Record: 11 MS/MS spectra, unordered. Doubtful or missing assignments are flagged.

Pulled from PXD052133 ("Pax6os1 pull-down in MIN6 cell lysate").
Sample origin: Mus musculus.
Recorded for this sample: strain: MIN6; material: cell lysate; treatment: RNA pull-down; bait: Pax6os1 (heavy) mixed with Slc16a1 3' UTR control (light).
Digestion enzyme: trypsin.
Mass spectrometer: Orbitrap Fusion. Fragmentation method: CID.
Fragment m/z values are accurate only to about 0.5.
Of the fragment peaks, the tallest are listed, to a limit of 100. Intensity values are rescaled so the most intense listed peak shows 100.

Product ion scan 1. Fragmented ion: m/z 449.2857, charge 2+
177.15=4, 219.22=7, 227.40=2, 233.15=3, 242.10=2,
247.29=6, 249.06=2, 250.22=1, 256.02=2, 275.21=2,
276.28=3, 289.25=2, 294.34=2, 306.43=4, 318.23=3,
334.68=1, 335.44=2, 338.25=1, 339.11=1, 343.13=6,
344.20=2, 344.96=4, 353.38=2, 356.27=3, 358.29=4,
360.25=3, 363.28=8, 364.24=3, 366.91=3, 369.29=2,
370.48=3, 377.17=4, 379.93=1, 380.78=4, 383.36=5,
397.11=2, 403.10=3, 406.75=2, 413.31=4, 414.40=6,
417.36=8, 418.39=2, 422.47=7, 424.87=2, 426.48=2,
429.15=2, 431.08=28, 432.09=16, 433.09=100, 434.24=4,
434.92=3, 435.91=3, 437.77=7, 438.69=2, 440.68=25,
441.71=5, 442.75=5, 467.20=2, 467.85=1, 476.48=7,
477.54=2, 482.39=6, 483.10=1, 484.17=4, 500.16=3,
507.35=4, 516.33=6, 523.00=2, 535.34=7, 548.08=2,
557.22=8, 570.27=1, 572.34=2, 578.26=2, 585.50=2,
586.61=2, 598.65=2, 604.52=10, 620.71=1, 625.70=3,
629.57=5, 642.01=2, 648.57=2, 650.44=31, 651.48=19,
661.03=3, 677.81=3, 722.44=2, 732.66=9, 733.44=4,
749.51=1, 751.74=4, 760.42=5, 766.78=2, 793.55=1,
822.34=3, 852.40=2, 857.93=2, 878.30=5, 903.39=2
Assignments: y2 +QF at 294.34 | y4 +LQ at 535.34 | y5 +I at 648.57 | b3 +K[+8.0142]LI at 363.28 | b4 +L at 476.48 | b5 +Q at 604.52 | b6 +Q at 732.66 | prec-H2O^2 at 440.68 | b4 iso1 at 477.54
Call: K[+8.0142]LILQQF, toss-up

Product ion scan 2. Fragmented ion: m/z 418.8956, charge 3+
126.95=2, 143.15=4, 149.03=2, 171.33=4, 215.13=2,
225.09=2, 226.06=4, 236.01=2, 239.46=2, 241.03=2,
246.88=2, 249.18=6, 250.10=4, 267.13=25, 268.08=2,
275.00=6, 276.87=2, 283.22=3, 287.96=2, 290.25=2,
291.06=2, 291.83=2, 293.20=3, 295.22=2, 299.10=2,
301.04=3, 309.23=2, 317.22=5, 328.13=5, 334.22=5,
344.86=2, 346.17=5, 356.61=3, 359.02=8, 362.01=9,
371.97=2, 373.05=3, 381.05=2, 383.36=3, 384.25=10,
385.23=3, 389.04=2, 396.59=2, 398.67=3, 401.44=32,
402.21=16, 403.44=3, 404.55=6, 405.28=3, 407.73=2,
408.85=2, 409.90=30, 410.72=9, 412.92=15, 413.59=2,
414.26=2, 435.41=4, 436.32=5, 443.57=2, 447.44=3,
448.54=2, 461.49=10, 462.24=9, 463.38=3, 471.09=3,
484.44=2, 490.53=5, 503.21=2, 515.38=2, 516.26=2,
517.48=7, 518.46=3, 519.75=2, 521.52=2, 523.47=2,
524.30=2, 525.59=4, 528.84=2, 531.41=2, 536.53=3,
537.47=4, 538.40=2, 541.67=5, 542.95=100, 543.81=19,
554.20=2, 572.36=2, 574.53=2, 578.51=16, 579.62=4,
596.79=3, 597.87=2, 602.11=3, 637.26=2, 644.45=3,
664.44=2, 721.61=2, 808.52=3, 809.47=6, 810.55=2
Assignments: y3 +AGK[+8.0142] at 283.22 | y8 at 808.52 | y9^2 +I at 461.49 | y10^2 +Y at 542.95 | y11^2 +A at 578.51 | b3 +VAY at 334.22 | a2 at 143.15 | prec-H2O^3 at 412.92
Call: VAYISFGPHAGK[+8.0142], near certain
Chemical formula: C53[13C]6H87N13[15N]2O15
Calculated mass: 1253.6648 Da
Matched intensity: 28%
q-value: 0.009
Residues the ladder does not order: S5-H9, A10-K12

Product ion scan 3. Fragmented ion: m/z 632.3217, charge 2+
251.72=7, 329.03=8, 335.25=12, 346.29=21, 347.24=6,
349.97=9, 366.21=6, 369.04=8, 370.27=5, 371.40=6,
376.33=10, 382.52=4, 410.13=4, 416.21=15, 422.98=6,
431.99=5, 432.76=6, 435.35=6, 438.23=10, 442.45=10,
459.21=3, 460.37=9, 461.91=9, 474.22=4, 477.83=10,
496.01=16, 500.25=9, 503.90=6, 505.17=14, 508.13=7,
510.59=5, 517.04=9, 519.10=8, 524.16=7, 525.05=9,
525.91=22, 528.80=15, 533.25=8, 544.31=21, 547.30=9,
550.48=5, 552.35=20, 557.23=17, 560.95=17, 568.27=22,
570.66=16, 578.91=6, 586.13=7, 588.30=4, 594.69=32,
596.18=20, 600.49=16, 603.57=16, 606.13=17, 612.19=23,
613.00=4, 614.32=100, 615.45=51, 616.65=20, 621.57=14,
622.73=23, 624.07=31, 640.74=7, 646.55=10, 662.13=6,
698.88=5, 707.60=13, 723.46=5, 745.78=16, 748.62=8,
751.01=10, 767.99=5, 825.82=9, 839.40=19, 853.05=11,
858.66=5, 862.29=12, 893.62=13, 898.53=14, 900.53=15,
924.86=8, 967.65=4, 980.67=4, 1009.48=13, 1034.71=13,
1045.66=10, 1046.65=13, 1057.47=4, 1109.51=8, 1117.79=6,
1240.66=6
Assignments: y3 +DTK[+8.0142] at 371.40 | y4 +A at 442.45 | y5 +D at 557.23 | y8 +DLI at 898.53 | y9 +F at 1045.66 | b3 +AFF at 366.21 | b8 at 893.62 | b10 +DT at 1109.51
Call: AFFDLIDADTK[+8.0142], toss-up

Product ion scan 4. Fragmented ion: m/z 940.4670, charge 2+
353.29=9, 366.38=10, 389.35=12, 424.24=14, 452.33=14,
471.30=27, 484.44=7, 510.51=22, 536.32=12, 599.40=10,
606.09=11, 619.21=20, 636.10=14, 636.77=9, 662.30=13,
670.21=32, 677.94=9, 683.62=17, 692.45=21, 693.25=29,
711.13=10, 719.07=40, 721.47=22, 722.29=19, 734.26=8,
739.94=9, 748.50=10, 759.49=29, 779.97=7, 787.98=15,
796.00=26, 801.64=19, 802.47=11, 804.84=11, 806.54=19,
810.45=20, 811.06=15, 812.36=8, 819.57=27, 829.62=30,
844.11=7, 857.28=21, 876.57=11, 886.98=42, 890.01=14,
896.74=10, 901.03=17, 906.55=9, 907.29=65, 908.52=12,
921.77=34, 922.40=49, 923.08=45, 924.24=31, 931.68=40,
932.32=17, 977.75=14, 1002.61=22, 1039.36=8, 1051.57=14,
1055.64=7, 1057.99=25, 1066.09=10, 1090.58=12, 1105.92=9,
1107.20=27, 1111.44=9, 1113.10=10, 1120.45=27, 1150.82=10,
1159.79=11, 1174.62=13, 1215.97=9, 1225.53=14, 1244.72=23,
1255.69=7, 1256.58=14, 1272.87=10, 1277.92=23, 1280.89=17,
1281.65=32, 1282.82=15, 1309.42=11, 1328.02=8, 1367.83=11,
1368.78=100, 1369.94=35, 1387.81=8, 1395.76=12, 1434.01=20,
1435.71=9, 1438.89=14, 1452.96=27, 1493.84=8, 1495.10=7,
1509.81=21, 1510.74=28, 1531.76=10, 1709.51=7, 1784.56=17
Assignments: y4 at 536.32 | y7 +QAA at 806.54 | y8 +T at 907.29 | y12 at 1367.83 | y14 +AA at 1509.81 | y15^2 +Q at 819.57 | b6 at 599.40 | b3-NH3 at 353.29 | b4-NH3 at 424.24 | b10-H2O at 1055.64 | b12-NH3 at 1255.69 | a5 at 484.44 | y13 or b14-H2O at 1438.89
Call: QLQAASPEFTQAAIM[+15.9949]EK selected as M+1, very likely
Chemical formula: C81H131N21O28S
Calculated mass: 1877.9193 Da
Matched intensity: 12%
Residues the ladder does not order: Q1-L2, P7-F9, Q11-A13, I14-K17

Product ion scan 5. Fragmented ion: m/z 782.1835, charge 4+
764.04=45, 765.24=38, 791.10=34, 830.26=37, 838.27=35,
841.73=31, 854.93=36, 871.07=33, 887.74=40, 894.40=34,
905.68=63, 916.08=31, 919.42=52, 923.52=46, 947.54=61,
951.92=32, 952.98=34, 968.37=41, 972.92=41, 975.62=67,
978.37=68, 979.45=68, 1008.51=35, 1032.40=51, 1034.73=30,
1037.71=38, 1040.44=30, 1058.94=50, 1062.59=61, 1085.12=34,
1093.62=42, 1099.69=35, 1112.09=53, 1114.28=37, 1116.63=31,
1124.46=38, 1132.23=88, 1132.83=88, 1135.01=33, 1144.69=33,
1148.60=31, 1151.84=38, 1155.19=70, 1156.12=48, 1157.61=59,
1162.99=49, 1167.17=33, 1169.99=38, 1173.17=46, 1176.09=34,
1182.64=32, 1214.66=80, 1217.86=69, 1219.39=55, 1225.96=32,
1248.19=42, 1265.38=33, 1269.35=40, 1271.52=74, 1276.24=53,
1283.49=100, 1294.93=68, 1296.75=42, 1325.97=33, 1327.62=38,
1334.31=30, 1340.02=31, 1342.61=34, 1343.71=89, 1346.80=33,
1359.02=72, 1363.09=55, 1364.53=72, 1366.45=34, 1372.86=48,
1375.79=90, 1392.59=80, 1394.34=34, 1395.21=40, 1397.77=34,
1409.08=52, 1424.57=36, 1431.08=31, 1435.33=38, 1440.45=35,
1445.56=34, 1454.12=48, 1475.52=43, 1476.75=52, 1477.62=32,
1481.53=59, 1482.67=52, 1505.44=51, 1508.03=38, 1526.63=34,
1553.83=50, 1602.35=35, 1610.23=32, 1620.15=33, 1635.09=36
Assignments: no assignments
Call: unknown

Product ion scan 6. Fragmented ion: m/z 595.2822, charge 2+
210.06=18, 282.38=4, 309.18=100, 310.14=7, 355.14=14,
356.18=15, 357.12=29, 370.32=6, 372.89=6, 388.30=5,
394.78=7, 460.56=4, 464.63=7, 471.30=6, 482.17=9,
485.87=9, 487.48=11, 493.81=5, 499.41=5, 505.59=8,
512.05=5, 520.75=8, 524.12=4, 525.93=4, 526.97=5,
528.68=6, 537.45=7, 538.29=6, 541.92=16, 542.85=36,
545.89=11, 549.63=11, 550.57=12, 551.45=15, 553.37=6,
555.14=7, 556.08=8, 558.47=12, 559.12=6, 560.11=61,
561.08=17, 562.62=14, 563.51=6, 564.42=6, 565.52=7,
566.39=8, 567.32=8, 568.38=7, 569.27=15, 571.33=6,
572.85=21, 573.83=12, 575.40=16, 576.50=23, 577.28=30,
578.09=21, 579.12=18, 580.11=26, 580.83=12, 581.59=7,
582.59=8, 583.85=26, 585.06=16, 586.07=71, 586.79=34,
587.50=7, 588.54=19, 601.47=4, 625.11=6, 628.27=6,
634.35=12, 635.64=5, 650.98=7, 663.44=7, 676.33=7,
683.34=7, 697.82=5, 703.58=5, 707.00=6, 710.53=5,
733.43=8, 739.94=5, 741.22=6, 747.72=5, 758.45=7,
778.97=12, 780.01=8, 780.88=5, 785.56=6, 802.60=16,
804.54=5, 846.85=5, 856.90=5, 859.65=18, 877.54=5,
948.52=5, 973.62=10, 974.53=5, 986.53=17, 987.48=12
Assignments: y4 at 471.30 | y5 +Y at 634.35 | y7 +PA at 802.60 | y8 +G at 859.65 | y9 +N at 973.62 | y9^2 at 487.48 | prec-H2O^2 at 586.07 | y9 iso1 at 974.53
Call: TDNGPAYTSQK[+8.0142], near certain
Chemical formula: C43[13C]6H76N12[15N]2O20
Calculated mass: 1188.5502 Da
Matched intensity: 12%
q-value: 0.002
Residues the ladder does not order: T1-D2, P5-A6, T8-K11

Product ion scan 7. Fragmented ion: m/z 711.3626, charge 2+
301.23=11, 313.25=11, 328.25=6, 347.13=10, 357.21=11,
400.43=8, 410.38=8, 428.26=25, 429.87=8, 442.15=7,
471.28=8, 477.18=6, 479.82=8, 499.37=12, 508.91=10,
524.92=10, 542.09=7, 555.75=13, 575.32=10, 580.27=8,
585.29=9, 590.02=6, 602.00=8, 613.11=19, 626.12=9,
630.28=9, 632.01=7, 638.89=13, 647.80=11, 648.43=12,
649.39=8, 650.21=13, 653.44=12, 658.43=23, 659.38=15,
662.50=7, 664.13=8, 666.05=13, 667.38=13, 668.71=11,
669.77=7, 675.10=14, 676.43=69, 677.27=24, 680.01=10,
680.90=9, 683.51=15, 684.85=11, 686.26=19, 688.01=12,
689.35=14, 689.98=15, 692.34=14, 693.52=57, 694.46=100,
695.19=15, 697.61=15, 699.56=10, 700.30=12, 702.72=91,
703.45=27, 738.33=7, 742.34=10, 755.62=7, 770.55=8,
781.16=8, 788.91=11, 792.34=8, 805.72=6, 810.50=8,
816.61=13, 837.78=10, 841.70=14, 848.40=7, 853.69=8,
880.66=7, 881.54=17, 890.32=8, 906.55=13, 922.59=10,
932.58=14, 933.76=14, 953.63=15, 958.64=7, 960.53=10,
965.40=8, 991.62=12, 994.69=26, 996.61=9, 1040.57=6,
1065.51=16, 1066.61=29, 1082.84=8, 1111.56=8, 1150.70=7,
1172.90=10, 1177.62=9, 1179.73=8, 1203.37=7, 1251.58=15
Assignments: y9 at 1065.51 | y10^2 +I at 590.02 | b4 at 357.21 | b5 +A at 428.26 | b9 at 890.32 | b5-H2O at 410.38 | prec-H2O^2 at 702.72
Call: TAAIANSM[+15.9949]NYLTK[+8.0142], long shot

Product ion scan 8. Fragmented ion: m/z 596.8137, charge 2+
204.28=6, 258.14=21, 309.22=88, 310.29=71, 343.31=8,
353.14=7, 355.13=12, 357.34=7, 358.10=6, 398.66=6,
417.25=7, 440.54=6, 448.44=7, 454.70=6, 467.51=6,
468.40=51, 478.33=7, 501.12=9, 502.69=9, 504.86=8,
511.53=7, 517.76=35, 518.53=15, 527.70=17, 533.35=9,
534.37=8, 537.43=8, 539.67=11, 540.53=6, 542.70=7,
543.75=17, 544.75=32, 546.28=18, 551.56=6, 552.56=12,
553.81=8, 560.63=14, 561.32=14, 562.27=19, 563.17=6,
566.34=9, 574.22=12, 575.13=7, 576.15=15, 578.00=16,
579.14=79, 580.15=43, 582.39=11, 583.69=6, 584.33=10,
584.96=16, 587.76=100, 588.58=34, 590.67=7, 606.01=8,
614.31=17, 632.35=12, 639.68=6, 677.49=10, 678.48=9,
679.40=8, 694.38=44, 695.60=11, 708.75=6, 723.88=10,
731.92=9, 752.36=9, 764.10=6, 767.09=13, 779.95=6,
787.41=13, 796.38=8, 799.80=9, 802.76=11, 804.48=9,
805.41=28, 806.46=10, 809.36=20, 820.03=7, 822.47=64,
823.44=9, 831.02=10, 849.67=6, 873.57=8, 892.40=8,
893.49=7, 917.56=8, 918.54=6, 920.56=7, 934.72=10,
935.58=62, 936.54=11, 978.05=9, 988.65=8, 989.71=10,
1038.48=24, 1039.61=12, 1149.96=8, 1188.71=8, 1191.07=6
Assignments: y3 +WHK[+8.0142] at 478.33 | y4 +T at 579.14 | y5 +D at 694.38 | y6 +Q at 822.47 | y7 +I at 935.58 | y7^2 at 468.40 | y8^2 +V at 517.76 | y9^2 +G at 546.28 | b3 +TGV at 258.14 | b6 +IQD at 614.31 | b9 +TWH at 1038.48 | y4-H2O at 561.32 | y4-NH3 at 562.27 | y6-NH3 at 805.41 | b4-H2O at 353.14 | a4 at 343.31 | prec-H2O^2 at 587.76 | y4-NH3 iso1 at 563.17 | y6-NH3 iso1 at 806.46 | y6 iso1 at 823.44 | y7 iso1 at 936.54 | b9 iso1 at 1039.61
Call: TGVIQDTWHK[+8.0142], near certain
Chemical formula: C47[13C]6H81N13[15N]2O16
Calculated mass: 1191.6128 Da
Matched intensity: 41%
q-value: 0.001
Residues the ladder does not order: W8-H9

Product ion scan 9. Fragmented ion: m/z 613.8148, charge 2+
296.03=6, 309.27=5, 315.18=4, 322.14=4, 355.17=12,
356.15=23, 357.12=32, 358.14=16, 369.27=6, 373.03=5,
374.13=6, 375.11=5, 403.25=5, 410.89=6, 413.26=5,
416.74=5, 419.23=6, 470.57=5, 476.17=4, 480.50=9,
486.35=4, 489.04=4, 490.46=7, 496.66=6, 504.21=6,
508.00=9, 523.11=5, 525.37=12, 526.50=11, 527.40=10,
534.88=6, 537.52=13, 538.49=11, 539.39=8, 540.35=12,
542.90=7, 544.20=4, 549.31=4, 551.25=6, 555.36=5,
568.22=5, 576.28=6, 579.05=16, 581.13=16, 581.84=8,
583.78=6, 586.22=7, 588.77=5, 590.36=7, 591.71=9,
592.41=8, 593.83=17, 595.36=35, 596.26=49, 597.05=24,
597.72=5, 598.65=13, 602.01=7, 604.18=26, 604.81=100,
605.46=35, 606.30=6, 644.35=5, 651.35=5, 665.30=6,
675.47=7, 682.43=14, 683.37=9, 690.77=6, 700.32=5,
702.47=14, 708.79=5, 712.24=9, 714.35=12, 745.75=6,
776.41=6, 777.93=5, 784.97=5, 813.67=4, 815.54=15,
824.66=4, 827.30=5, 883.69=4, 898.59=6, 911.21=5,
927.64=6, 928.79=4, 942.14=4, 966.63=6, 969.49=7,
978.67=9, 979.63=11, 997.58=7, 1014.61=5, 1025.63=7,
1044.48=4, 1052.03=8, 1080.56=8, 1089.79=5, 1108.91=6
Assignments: y3 +FTK[+8.0142] at 403.25 | y6 +GEI at 702.47 | y7 +I at 815.54 | y8 +Y at 978.67 | y9^2 +T at 540.35 | b4 at 525.37 | prec-H2O^2 at 604.81
Call: M[+15.9949]TYIGEIFTK[+8.0142], toss-up

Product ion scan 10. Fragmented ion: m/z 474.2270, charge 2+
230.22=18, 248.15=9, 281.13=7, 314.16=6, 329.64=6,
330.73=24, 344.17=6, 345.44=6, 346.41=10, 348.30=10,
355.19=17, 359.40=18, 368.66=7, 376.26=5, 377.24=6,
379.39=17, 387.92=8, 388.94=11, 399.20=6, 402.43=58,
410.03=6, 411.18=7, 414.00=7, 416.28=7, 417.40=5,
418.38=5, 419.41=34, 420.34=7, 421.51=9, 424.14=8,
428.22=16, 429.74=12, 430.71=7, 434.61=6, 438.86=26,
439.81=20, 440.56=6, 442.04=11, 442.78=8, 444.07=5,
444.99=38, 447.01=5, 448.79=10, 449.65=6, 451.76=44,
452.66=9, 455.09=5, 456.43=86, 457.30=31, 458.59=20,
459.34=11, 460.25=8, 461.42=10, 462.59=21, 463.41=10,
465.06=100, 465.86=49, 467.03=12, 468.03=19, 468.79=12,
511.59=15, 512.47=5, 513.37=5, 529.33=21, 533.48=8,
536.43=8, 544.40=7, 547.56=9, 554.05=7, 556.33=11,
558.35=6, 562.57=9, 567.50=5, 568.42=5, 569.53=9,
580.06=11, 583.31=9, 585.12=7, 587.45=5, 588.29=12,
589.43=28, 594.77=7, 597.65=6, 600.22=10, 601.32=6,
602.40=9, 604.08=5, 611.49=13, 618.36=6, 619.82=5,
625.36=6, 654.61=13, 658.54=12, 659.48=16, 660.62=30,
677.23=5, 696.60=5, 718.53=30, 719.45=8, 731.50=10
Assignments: y2 +YR[+10.0083] at 348.30 | y3 +A at 419.41 | y5 +GI at 589.43 | y6 +E at 718.53 | b2 +ND at 230.22 | b4 +EG at 416.28 | b5 +I at 529.33 | b4-NH3 at 399.20 | prec-H2O^2 at 465.06 | y3 iso1 at 420.34 | y6 iso1 at 719.45
Call: NDEGIAYR[+10.0083], very likely
Chemical formula: C33[13C]6H60N8[15N]4O15
Calculated mass: 946.4384 Da
Matched intensity: 19%
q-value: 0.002
Residues the ladder does not order: N1-D2, Y7-R8

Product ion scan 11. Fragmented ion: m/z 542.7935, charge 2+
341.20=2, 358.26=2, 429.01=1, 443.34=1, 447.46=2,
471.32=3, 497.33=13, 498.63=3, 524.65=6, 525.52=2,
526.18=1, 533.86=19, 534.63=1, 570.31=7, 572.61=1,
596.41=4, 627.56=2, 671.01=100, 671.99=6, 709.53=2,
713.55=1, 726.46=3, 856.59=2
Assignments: y3 +GEK[+8.0142] at 341.20 | y5 +GV at 497.33 | y6 +V at 596.41 | y8 +M[+15.9949]I at 856.59 | b4-H2O at 471.32 | b5-H2O at 570.31 | b7-H2O at 726.46 | prec-H2O^2 at 533.86
Call: EVM[+15.9949]IVGVGEK[+8.0142], near certain
Chemical formula: C40[13C]6H81N9[15N]2O16S
Calculated mass: 1083.5725 Da
Matched intensity: 29%
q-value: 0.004
Residues the ladder does not order: E1-V2, M3-I4, G6-V7, G8-K10